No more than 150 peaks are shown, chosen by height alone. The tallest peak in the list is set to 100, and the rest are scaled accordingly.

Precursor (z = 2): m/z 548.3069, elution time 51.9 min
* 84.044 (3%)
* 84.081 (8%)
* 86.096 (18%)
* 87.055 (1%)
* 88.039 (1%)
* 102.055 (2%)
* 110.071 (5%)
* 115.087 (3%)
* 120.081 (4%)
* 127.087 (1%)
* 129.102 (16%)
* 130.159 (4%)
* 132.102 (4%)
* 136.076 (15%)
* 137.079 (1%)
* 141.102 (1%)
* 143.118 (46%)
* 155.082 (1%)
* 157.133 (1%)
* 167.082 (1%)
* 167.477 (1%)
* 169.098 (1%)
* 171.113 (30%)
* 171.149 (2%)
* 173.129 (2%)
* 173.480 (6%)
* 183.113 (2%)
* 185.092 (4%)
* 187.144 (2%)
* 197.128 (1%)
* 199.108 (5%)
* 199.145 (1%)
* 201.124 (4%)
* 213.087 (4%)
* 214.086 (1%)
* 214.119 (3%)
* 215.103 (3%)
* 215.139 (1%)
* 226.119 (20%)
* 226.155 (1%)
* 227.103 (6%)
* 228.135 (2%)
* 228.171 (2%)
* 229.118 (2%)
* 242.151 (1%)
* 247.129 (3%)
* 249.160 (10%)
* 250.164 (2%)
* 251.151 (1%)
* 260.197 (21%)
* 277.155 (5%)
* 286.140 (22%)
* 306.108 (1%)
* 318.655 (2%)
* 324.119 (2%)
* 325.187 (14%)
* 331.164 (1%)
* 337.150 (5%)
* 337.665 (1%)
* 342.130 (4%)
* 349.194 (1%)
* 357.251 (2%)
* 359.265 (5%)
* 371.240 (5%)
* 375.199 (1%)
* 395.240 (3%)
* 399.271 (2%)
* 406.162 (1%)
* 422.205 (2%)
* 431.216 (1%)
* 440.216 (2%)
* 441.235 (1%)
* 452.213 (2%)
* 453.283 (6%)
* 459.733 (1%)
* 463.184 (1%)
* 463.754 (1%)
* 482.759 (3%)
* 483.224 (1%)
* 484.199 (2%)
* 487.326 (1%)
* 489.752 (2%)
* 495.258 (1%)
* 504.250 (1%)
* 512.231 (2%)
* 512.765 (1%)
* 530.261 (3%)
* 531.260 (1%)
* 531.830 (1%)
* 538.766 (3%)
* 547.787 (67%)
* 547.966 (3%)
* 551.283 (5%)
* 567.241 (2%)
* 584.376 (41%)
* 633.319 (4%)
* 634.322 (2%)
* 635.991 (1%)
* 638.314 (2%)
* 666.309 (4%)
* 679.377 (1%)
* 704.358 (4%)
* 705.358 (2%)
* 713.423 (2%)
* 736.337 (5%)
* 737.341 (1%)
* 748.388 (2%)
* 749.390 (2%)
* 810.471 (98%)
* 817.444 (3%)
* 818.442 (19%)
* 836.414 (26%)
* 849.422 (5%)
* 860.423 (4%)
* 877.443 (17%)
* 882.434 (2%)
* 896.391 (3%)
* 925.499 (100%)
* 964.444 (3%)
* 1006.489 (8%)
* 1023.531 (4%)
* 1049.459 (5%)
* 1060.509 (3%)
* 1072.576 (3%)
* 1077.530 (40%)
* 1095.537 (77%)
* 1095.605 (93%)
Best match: AVDPEPQVKL - 0.99
PTMs: none
Monoisotopic mass: 1094.5972 Da
Explained intensity: 57%
Bond coverage: 8 of 9
Protein: Heterochromatin protein 1-binding protein 3 (HP1BP3, Q5SSJ5)
Protein's organism: Homo sapiens
Observed mass: 1094.599 Da
Peak identities: 925.499 [y(8)]; 810.471 [y(7)]; 1095.605 [precursor]; 143.118 [a(2)]; 584.376 [y(5)]; 171.113 [b(2)]; 836.414 [b(8)]; 286.140 [b(3)]; 260.197 [y(2)]; 226.119 [internal PQ]; 86.096 [immonium L/I]; 325.187 [internal PQV]; 84.081 [immonium K-NH3]; 453.283 [internal PQVK]; 227.103 [internal PE]; 199.108 [internal PE-CO]; 551.283 [internal PEPQV]; 359.265 [y(3)]; 342.130 [internal DPE]; 185.092 [internal DP-CO]; 132.102 [y(1)]; 213.087 [internal DP]; 84.044 [immonium E-H2O]; 482.759 [b(9)++]; 215.103 [internal VD]; 452.213 [internal PEPQ]; 228.171 [internal VK]; 228.135 [internal QV]; 102.055 [immonium E]; 512.231 [b(5)]; 324.119 [internal DPE-H2O]; 713.423 [y(6)]; 679.377 [internal PEPQVK]; 88.039 [immonium D]; 487.326 [y(4)]

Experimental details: The sample is from Homo sapiens. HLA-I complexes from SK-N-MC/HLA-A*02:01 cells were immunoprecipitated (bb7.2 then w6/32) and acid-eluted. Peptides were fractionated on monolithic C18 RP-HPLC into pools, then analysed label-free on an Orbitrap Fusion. Sample details: run type: fraction series; strain: SK-N-MC expressing HLA-A*02:01; material: cells; health: Ewing sarcoma; treatment: untreated; extract: HLA class I peptides (bb7.2 immunoprecipitation); fraction: 8. No enzymatic digestion preceded the measurement of these peptides. The peptides were measured on Orbitrap Fusion.